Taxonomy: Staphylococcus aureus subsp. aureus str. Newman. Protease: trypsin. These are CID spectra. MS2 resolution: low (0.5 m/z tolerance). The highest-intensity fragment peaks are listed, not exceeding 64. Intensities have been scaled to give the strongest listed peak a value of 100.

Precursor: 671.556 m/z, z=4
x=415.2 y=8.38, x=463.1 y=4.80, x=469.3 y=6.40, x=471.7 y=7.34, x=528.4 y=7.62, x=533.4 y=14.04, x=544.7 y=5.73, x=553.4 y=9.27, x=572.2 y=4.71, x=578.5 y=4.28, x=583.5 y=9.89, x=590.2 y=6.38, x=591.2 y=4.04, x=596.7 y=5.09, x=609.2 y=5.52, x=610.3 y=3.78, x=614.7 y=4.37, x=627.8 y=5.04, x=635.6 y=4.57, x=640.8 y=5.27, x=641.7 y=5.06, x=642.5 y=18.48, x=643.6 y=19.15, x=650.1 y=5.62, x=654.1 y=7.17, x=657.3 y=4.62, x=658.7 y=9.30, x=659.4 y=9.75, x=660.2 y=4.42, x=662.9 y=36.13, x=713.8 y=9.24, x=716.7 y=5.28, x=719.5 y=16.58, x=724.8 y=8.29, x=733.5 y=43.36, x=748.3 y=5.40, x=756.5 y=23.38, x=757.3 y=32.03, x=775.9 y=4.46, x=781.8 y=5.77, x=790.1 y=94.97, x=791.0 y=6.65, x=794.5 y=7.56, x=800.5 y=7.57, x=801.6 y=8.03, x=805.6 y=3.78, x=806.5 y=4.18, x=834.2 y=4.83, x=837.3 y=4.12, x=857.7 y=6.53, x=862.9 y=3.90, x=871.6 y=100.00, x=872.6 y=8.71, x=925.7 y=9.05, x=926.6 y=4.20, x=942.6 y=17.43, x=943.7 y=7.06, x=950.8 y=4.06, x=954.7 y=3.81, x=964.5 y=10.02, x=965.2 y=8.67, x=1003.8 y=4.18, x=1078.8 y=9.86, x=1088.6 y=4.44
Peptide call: NHC[Carbamidomethyl]AYPNHAPTSDIYWNNIETR[Label:13C(6)15N(4)]
Estimated probability: 0.90
Other candidates: none
Modifications: carbamidomethylation on C3 and a heavy SILAC label on R22; Explained intensity: 58%; Bonds covered: 8 of 21; Protein match: Uncharacterized protein (NWMN_1739, A0A0H3KDJ8)
Annotated peaks: 415.2 is y3, 528.4 is y4, 533.4 is b9(2+), 553.4 is y8(2+), 642.5 is y5, 643.6 is b16(3+), 719.5 is b18(3+), 733.5 is b13(2+), 756.5 is y6, 757.3 is b19(3+), 790.1 is b14(2+), 871.6 is b15(2+), 942.6 is y7, 943.7 is y7+i, 964.5 is b16(2+), 1078.8 is b18(2+)